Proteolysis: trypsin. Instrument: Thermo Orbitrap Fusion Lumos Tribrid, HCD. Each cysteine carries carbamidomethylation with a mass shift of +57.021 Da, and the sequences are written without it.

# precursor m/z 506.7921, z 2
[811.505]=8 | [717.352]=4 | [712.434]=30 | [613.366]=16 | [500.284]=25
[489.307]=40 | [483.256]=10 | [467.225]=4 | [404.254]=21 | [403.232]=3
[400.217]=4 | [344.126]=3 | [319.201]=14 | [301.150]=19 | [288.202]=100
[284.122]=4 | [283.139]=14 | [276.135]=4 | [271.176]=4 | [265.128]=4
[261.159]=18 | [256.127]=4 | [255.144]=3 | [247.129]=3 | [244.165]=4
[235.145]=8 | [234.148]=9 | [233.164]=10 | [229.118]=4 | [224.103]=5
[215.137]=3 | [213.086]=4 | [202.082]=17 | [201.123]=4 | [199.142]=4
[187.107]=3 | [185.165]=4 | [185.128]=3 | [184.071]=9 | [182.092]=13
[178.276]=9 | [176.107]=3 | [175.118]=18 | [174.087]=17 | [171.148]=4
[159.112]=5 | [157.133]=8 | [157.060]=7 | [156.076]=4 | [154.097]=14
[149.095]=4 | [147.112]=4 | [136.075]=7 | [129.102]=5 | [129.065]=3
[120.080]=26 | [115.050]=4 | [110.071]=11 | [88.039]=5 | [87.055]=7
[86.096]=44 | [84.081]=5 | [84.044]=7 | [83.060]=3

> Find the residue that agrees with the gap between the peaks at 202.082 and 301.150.
Subtraction gives 99.068, which matches the residue mass of valine (V) (99.068).

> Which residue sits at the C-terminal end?
The residue is arginine (R).

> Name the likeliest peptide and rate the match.
1. NSVVIPDLR (high)

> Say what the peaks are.
y(1) = 175.118; y(2) = 288.202; y(3) = 403.232; y(4) = 500.284; y(5) = 613.366; y(6) = 712.434; y(7) = 811.505; b(2) = 202.082; b(3) = 301.150; b(4) = 400.217; y(2)-NH3 = 271.176; y(4)-NH3 = 483.256; b(2)-H2O = 184.071; b(3)-H2O = 283.139; b(3)-NH3 = 284.122; a(1) = 87.055; a(2) = 174.087; int SV-CO = 159.112; int VV-CO = 171.148; int SV = 187.107; int VV = 199.142; int DL-CO = 201.123; int PD = 213.086; int DL = 229.118; immonium L/I = 86.096; immonium D = 88.039

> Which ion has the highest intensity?
The ion y(2) accounts for m/z 288.202: the last 2 residues (LR), charge 1+.

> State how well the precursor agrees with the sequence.
The deviation from the calculated m/z of 506.7929 is -1.6 ppm.

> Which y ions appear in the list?
y1, y2, y3, y4, y5, y6 and y7.

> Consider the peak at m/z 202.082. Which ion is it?
Assignment for m/z 202.082: b(2), i.e. the first 2 residues (NS), charge 1+.